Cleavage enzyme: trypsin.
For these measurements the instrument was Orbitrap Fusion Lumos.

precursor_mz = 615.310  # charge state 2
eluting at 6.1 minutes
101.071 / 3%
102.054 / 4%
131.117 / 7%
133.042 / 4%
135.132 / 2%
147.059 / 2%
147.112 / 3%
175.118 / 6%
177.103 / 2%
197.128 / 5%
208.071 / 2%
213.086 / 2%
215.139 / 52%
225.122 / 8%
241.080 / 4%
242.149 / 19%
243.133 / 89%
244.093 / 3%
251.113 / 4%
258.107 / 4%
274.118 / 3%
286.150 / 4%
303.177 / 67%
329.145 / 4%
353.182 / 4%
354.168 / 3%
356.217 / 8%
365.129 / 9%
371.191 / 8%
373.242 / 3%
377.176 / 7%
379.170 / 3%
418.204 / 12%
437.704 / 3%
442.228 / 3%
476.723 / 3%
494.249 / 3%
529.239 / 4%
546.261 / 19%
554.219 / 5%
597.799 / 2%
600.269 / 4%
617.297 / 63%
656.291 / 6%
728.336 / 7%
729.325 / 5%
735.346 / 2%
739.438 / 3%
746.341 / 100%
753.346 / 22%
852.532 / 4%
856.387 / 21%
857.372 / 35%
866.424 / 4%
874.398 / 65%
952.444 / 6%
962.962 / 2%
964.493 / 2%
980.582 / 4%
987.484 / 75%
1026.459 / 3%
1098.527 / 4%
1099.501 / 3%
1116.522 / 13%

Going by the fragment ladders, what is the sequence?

Since the precursor at m/z 615.310 has charge 2+, its neutral mass is 1228.605 Da.

y series (read from the C-terminus; start 19.018, water plus a proton):
y1 175.118: +156.100 = R
y2 303.177: +128.059 = Q
y3 418.204: +115.027 = D
y4 546.261: +128.057 = Q
y5 617.297: +71.036 = A
y6 746.341: +129.044 = E
y7 874.398: +128.057 = Q
y8 987.484: +113.086 = L/I
y9 1116.522: +129.038 = E
Gap between the last y ion and the whole peptide (MH+): 113.09 = L/I

b-ion ladder, read starting at the N-terminus, from a single proton (1.007):
b2 243.133: +242.126 = a gap that fits E + L/I, or K + N (order open)
b3 356.217: +113.084 = L/I

Match = LELQEAQDQR, mass (calc.) = 1228.605 Da. Caveat: nothing in these steps tells L from I.

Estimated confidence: confident, 99%
Fragment ions: 101.071 -> Imm-Q, 102.054 -> Imm-E, 175.118 -> y1, 215.139 -> a2, 225.122 -> b2-H2O, 242.149 -> int. LQ, 243.133 -> b2, 244.093 -> int. QD, 258.107 -> int. QE, 286.150 -> y2-NH3, 303.177 -> y2, 329.145 -> int. QEA, 353.182 -> int. ELQ-H2O, 356.217 -> b3, 371.191 -> int. ELQ, 418.204 -> y3, 437.704 -> y7++, 442.228 -> int. LQEA, 494.249 -> y8++, 529.239 -> y4-NH3, 546.261 -> y4, 600.269 -> y5-NH3, 617.297 -> y5, 728.336 -> y6-H2O, 746.341 -> y6, 856.387 -> y7-H2O, 857.372 -> y7-NH3, 874.398 -> y7, 987.484 -> y8, 1099.501 -> y9-NH3, 1116.522 -> y9